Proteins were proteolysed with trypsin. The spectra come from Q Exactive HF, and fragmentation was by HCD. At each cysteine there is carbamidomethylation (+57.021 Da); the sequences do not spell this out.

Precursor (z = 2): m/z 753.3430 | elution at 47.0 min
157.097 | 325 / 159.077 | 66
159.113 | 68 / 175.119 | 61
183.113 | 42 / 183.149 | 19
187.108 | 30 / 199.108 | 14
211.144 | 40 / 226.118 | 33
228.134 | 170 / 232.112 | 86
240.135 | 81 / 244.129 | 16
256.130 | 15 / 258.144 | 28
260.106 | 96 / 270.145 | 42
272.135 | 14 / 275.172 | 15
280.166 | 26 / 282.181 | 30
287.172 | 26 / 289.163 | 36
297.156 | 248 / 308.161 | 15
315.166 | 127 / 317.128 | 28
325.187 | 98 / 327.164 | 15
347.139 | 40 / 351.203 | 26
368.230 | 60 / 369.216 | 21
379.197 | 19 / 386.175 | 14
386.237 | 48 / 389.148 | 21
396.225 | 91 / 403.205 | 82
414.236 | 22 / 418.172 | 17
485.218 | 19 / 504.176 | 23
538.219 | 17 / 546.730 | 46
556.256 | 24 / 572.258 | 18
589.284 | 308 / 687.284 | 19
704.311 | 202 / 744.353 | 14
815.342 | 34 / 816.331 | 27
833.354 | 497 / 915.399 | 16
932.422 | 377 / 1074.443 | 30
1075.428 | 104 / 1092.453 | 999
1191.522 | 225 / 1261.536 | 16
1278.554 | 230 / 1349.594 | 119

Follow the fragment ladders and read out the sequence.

With a charge of 2+, the precursor at m/z 753.3430 amounts to 1504.671 Da as a neutral molecule.

We read the y series from the C-terminus, starting from water plus a proton (19.018):
y1 175.119: +156.101 = R
y2 289.163: +114.044 = N
y3 403.205: +114.042 = N
y4 589.284: +186.079 = W
y5 704.311: +115.027 = D
y6 833.354: +129.043 = E
y7 932.422: +99.068 = V
y8 1092.453: +160.031 = C(+57.02)
y9 1191.522: +99.069 = V
y10 1278.554: +87.032 = S
y11 1349.594: +71.040 = A
The gap from the last y ion to the whole peptide (MH+) is 156.08, which corresponds to maybe R, or G + V; order not shown

b-ion series, N-terminus onward, starting at 1.007 (a proton):
b? 157.097: +156.090 = maybe R, or G + V; order not shown
b? 228.134: +71.037 = A
b? 315.166: +87.032 = S
b? 414.236: +99.070 = V

These steps get as far as <156.090>ASVCVEDWNNR, leaving the gaps open.

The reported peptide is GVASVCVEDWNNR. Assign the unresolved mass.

- GV: calculated 156.090, observed 156.090
Whole peptide: calculated 1504.673 Da, measured 1504.671.

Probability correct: 99%
Peak identities: 175.119 y1, 289.163 y2, 403.205 y3, 589.284 y4, 704.311 y5, 833.354 y6, 932.422 y7, 1092.453 y8, 546.730 y8²⁺, 1191.522 y9, 1278.554 y10, 1349.594 y11, 157.097 b2, 228.134 b3, 315.166 b4, 414.236 b5, 272.135 y2-NH3, 386.175 y3-NH3, 572.258 y4-NH3, 687.284 y5-NH3, 815.342 y6-H2O, 816.331 y6-NH3, 915.399 y7-NH3, 1074.443 y8-H2O, 1075.428 y8-NH3, 538.219 y8-NH3²⁺, 1261.536 y10-NH3, 297.156 b4-H2O, 396.225 b5-H2O, 556.256 b6-H2O, 287.172 a4, 386.237 a5, 159.077 internal AS, 159.113 internal SV-CO, 187.108 internal SV, 232.112 internal VC-CO, 240.135 internal VAS-H2O, 258.144 internal VAS, 260.106 internal VC, 347.139 internal SVC, 389.148 internal CVE, 418.172 internal ASVC, 504.176 internal CVED